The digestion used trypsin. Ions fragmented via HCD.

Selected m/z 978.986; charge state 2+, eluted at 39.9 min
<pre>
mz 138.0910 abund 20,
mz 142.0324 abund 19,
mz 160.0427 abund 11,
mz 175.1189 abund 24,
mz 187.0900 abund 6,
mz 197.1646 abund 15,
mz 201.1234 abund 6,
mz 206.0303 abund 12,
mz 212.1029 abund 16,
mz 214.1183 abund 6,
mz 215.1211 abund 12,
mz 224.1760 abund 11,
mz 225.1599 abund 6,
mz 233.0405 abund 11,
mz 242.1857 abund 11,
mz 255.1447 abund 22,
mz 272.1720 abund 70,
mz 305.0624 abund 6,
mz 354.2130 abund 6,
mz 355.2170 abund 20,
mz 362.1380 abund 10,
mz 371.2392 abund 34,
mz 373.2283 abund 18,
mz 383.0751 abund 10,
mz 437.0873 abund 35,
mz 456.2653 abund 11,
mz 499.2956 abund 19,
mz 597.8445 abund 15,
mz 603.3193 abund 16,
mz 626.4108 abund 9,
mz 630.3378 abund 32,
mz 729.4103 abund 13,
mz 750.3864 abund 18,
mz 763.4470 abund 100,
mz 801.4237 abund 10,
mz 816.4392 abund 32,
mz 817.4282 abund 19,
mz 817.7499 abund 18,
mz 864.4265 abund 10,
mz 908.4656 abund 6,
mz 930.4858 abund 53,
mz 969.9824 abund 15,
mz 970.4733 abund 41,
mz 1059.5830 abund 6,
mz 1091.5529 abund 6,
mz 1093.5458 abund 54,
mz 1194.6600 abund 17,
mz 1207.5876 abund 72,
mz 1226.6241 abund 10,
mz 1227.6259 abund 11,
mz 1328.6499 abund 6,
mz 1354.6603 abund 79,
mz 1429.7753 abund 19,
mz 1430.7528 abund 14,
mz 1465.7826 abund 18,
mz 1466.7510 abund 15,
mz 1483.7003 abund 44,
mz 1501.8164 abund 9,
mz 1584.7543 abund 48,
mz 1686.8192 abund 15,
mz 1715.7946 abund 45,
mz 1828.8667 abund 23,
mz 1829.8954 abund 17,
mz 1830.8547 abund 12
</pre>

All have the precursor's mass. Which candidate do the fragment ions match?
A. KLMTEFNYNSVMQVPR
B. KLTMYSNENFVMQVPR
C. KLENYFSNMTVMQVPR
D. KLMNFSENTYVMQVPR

Choice A, KLMTEFNYNSVMQVPR. Count the b and y ions that match: 20 for A, 10 for B, 9 for C and 11 for D.

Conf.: high
Assigned peaks: 175.1189 (y_1); 272.1720 (y_2); 371.2392 (y_3); 499.2956 (y_4); 630.3378 (y_5); 729.4103 (y_6); 816.4392 (y_7); 930.4858 (y_8); 1093.5458 (y_9); 1207.5876 (y_10); 1354.6603 (y_11); 1483.7003 (y_12); 1584.7543 (y_13); 1715.7946 (y_14); 1828.8667 (y_15); 242.1857 (b_2); 373.2283 (b_3); 603.3193 (b_5); 750.3864 (b_6); 864.4265 (b_7); 255.1447 (y_2-17); 354.2130 (y_3-17); 224.1760 (b_2-18); 225.1599 (b_2-17); 355.2170 (b_3-18); 456.2653 (b_4-18); 969.9824 (parent-18(2+)); 970.4733 (parent-17(2+)); 362.1380 (int. MTE)